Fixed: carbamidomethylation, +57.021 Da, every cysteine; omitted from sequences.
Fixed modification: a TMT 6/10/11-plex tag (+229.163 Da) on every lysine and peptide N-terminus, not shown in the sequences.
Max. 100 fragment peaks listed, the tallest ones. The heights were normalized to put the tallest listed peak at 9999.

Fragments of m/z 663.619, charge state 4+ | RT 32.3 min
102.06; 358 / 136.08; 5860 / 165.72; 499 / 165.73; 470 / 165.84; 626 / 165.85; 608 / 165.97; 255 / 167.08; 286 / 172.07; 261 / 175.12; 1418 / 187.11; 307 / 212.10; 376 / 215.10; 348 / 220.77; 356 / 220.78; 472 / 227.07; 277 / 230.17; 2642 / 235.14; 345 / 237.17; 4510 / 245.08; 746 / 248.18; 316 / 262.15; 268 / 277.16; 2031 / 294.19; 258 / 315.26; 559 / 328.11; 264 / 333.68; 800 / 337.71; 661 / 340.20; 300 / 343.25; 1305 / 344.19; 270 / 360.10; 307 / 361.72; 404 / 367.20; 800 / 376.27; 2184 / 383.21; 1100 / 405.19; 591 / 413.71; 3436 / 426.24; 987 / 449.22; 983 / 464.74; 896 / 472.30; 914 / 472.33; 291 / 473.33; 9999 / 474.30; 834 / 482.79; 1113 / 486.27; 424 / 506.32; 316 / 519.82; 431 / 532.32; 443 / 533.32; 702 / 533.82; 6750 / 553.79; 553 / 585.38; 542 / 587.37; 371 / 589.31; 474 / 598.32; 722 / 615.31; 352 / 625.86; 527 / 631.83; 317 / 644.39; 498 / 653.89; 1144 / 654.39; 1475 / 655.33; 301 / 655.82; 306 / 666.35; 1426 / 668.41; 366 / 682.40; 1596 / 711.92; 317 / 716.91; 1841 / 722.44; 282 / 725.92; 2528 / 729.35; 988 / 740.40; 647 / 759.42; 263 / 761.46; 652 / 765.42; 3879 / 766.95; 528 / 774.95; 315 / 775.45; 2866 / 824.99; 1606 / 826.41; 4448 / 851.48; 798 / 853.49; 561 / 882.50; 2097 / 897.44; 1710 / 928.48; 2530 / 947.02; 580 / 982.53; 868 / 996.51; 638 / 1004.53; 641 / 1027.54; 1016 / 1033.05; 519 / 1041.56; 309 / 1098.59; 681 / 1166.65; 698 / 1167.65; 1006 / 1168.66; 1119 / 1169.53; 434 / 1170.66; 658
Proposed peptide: TTNYKPSISVVDEDGNPK
Certainty: very strong, 99%
Theoretical neutral mass: 2650.4422 Da
Explained intensity: 47%
Bond coverage: 12 of 17
From protein: DNA-directed RNA polymerase subunit beta' (rpoC, A0A6P1ZI03)
Taxon: Oceanidesulfovibrio marinus
Neutral mass: 2650.447 Da
Order not shown by the fragments: T1-K5, P6-S7
Assignments:
376.27 y1+
473.33 y2+
237.17 y2++
587.37 y3+
294.19 y3++
644.39 y4+
759.42 y5+
533.82 b5++
625.86 b7++
682.40 b8++
725.92 b9++
775.45 b10++
824.99 b11++
882.50 b12++
947.02 b13++
1004.53 b14++
1033.05 b15++
716.91 b9-H2O++
766.95 b10-NH3++
172.07 int. GN
187.11 int. SV
212.10 int. NP
215.10 int. VD
227.07 int. DE-H2O
245.08 int. DE
360.10 int. DED
102.06 imm E
136.08 imm Y
230.17 tag ion
Further peaks fit a co-eluting peptide: IELHELVSR, 2+, precursor 662.89. Ions: y1+ 175.12, y2+ 262.15, b2+ 472.30, b3+ 585.38, b4+ 722.44, y6+ 740.40, b5+ 851.48, y7+ 853.49, y8+ 982.53

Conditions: The sample originates from Oceanidesulfovibrio marinus. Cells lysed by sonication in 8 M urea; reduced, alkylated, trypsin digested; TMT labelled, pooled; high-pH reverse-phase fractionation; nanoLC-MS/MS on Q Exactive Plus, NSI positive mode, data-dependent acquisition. Sample details: run type: fraction series; strain: CS1; material: cells. Protein digestion was performed with trypsin. Instrument = Q Exactive Plus; fragmentation = HCD.